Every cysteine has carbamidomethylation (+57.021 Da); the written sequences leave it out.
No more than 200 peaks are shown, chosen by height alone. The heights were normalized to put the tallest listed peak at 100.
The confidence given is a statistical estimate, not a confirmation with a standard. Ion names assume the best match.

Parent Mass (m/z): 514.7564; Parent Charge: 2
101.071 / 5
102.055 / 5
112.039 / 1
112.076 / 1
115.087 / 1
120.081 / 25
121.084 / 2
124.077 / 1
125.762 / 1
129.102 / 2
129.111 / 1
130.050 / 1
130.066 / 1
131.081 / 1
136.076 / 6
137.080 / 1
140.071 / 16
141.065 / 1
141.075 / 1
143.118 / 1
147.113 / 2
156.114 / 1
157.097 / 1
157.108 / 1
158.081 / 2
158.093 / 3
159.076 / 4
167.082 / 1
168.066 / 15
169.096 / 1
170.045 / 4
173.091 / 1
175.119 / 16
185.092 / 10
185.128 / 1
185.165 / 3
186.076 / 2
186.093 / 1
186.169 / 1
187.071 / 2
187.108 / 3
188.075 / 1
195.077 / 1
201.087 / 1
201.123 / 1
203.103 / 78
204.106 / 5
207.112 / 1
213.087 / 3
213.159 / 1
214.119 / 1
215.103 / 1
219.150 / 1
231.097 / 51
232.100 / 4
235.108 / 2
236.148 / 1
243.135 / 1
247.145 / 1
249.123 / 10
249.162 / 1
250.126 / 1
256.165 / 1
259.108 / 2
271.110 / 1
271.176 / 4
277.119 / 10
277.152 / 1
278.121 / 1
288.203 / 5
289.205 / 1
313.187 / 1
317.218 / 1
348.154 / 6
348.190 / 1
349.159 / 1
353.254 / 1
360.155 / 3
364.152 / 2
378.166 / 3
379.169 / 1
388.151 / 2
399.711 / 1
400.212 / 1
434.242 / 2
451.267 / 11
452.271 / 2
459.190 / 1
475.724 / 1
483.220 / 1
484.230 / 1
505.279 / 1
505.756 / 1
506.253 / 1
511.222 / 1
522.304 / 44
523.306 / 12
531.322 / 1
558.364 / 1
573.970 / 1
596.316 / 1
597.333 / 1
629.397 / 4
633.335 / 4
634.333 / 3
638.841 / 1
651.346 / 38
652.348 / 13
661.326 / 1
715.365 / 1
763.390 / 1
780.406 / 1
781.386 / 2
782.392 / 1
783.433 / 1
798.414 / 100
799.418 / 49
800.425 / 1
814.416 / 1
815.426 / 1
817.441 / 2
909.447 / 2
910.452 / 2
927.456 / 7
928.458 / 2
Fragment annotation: 175.119 y1 +R, 288.203 y2 +L, 451.267 y3 +Y, 522.304 y4 +A, 651.346 y5 +E, 798.414 y6 +F, 399.711 y6(2+), 927.456 y7 +E, 231.097 b2 +TE, 378.166 b3 +F, 157.108 y1-H2O, 158.093 y1-NH3, 271.176 y2-NH3, 434.242 y3-NH3, 505.279 y4-NH3, 633.335 y5-H2O, 780.406 y6-H2O, 781.386 y6-NH3, 909.447 y7-H2O, 213.087 b2-H2O, 360.155 b3-H2O, 203.103 a2, 505.756 precursor-H2O(2+), 173.091 int EA-CO, 201.087 int EA, 207.112 int AY-CO, 235.108 int AY, 249.123 int EF-CO, 249.162 int YL-CO, 259.108 int EF-H2O, 277.119 int EF, 277.152 int YL, 348.154 int FEA, 348.190 int AYL, 364.152 int EAY, 511.222 int FEAY, 102.055 imm. E, 120.081 imm. F, 136.076 imm. Y, 121.084 imm. F 13C, 137.080 imm. Y 13C, 204.106 a2 13C, 232.100 b2 13C, 250.126 int EF-CO 13C, 278.121 int EF 13C, 289.205 y2 13C, 349.159 int FEA 13C, 379.169 b3 13C, 452.271 y3 13C, 506.253 precursor-H2O(2+) 13C, 523.306 y4 13C, 634.333 y5-H2O 13C, 652.348 y5 13C, 782.392 y6-NH3 13C, 799.418 y6 13C, 800.425 y6 13C2, 910.452 y7-H2O 13C, 928.458 y7 13C
Call: TEFEAYLR
Confidence: secure, 99%
Calculated mass: 1027.4975 Da; Precursor error: +0.8 ppm; Intensity explained: 82%; Bond coverage: 7 of 7; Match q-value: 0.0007; Measured neutral mass: 1027.498 Da

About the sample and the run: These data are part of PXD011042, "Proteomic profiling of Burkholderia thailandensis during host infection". Species listed for the study: Homo sapiens and Burkholderia thailandensis. Click reaction with biotin-alkyne and streptavidin enrichment; short SDS-PAGE lane cut into 10 bands, in-gel trypsin digestion; nanoLC C18 coupled to Q Exactive, data-dependent top-15, label-free spectral counting. Recorded for this sample: extract: total lysate (input); fraction: gel band 9. Digestion of the proteins employed trypsin. The instrument used was Q Exactive.